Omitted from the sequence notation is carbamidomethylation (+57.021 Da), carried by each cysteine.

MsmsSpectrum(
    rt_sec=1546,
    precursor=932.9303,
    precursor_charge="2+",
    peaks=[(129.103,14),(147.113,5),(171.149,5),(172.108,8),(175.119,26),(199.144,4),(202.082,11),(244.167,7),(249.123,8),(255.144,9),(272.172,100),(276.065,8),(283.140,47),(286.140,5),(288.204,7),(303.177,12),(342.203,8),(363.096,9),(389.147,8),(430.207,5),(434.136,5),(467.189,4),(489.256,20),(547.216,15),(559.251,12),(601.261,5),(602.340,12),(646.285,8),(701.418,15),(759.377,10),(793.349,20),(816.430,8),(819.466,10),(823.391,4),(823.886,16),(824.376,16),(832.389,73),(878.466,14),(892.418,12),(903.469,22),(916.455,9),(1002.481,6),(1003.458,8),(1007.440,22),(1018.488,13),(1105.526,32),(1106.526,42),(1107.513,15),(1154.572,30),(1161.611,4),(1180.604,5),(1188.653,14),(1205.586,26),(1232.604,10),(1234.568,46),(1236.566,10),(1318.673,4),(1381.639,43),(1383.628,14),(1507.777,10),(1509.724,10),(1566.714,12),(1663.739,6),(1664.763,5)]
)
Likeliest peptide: SNPGQFESDSDVLWQR - 0.99
Mods: none; Chemical formula: C80H117N23O29; Taxon: Homo sapiens; Observed mass: 1863.846 Da; Order not fixed by the main ion series: S1-N2, G4-Q5, D11-V12
Explained peaks:
832.39 y14++
283.14 internal-PGQ
1234.57 y10
1381.64 y11
1106.53 y9 isotope
1105.53 y9
175.12 y1
903.47 y7
489.26 y3
823.89 y14-NH3++
1018.49 y8
303.18 y2
602.34 y4
559.25 internal-PGQFE
1566.71 y13
202.08 b2
646.29 internal-PGQFES
816.43 y6
430.21 internal-PGQF
467.19 b5-NH3
823.39 y14-H2O++
Likely also present: LASCDIVVDVGGEYDPR [z=2] - y2 272.17, b5 547.22, y7 793.35, y8 892.42, y9 1007.44, y11 1205.59

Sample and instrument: The material is from Homo sapiens. Sample conditions: run type: fraction series; strain: Hep3B; material: cells; health: hepatocellular carcinoma; method: Q Exactive, data-dependent LC-MS/MS; fraction: fraction 24. The data were collected using HCD fragmentation.